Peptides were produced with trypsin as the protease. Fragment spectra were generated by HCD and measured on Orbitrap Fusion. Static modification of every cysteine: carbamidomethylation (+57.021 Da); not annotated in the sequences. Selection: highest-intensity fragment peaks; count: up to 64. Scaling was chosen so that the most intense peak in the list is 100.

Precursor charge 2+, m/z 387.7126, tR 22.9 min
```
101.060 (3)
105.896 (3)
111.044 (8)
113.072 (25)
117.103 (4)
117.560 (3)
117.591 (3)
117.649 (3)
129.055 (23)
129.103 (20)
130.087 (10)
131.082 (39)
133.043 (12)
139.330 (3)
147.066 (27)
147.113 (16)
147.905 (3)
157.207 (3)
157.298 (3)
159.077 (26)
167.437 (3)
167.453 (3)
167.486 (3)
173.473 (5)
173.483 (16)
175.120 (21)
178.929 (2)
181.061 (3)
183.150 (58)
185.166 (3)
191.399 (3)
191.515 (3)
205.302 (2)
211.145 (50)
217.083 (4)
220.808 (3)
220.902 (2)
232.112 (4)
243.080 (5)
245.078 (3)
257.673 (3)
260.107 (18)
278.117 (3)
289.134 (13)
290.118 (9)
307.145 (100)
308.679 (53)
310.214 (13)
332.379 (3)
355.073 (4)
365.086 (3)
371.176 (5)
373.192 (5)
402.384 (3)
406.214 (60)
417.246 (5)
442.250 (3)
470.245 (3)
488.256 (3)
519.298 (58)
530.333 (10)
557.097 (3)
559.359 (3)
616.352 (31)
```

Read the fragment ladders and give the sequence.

Since the precursor at m/z 387.7126 has charge 2+, its neutral mass is 773.411 Da.

Start at 19.018 (water plus a proton) and follow the y series from the C-terminus:
y1 147.113: +128.095 = K
y2 307.145: +160.032 = C(+57.02)
y3 406.214: +99.069 = V
y4 519.298: +113.084 = L/I
y5 616.352: +97.054 = P
End of the y ladder to MH+: 158.07 = possibly A + S, or G + T

These steps get as far as [gap 158.07]PLVCK, leaving the gaps open. Leu and Ile weigh the same, so both are written L.

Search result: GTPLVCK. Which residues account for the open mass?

Gap 158.07 -> GT (158.069)
Calculated mass 773.411 Da; observed 773.411 Da.

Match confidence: very strong, 99%
Matched peaks: 147.113 y1; 307.145 y2; 406.214 y3; 519.298 y4; 616.352 y5; 308.679 y5²⁺; 159.077 b2; 129.103 y1-H2O; 130.087 y1-NH3; 289.134 y2-H2O; 290.118 y2-NH3; 131.082 a2; 183.150 int. PL-CO; 211.145 int. PL; 232.112 int. VC-CO; 260.107 int. VC; 310.214 int. PLV; 373.192 int. LVC; 470.245 int. PLVC; 133.043 Imm-C(cam)